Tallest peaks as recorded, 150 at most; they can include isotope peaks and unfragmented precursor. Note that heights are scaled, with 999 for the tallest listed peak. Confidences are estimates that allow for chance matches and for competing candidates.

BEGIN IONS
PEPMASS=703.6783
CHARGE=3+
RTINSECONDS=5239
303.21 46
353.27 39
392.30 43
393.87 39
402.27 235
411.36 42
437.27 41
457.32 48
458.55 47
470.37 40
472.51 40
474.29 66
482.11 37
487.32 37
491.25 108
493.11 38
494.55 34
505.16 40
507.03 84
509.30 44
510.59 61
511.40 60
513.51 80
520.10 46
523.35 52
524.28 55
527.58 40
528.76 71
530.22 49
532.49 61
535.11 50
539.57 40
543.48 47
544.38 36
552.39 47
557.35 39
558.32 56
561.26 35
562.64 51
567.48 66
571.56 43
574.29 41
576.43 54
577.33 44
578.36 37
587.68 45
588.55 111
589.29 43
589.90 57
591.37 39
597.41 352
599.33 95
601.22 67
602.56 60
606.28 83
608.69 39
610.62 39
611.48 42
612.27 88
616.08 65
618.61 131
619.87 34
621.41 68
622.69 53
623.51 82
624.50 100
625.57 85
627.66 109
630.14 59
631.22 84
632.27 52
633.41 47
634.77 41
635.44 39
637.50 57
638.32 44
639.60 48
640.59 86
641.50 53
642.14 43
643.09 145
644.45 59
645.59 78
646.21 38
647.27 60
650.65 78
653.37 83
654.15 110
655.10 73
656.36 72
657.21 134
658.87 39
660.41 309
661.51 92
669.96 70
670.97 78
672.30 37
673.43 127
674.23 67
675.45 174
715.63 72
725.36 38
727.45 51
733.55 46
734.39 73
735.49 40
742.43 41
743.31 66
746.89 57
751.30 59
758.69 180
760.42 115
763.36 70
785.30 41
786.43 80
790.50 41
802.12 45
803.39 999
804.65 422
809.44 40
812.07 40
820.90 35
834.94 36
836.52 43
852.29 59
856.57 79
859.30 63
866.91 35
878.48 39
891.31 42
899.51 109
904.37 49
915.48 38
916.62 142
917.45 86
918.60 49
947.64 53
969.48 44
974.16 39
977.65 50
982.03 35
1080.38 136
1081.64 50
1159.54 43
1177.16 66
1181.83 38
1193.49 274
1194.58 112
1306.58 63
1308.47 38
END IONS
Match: YIDSNFDGPALLPDDSAK(+43.01)K
Estimated probability: 30%
Close rivals: YIDSNFDGPALLPDDSAKK(+43.01), 5%
Matched peaks for the first candidate: y5 = 591.37; y7 +PD = 803.39; y7++ = 402.27; y8 +L = 916.62; y11++ +PAL = 599.33; y12++ +G = 627.66; y14++ +FD = 758.69; b10 = 1080.38; b11 +L = 1193.49; b11++ = 597.41; b12 +L = 1306.58; b12++ = 654.15; y8-NH3 = 899.51; y8 M+1 = 917.45; b11 M+1 = 1194.58

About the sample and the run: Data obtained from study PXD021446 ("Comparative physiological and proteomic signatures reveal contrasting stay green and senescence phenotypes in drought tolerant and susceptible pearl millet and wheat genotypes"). Species listed for the study: Triticum aestivum and [Pennisetum] glaucum subsp. monodii. SDS/phenol protein extraction, SDS-PAGE pre-fractionation, in-gel trypsin digestion; 1 µg peptides on EASY-Spray C18 50 cm column, 90 min gradient, nESI-MS/MS on LTQ Orbitrap Elite, top-20 CID data-dependent acquisition; NSAF label-free quantification. Proteins were subjected to digestion with trypsin. Instrument and fragmentation method: LTQ Orbitrap Elite, CID. Expect fragment mass errors of up to 0.5 m/z.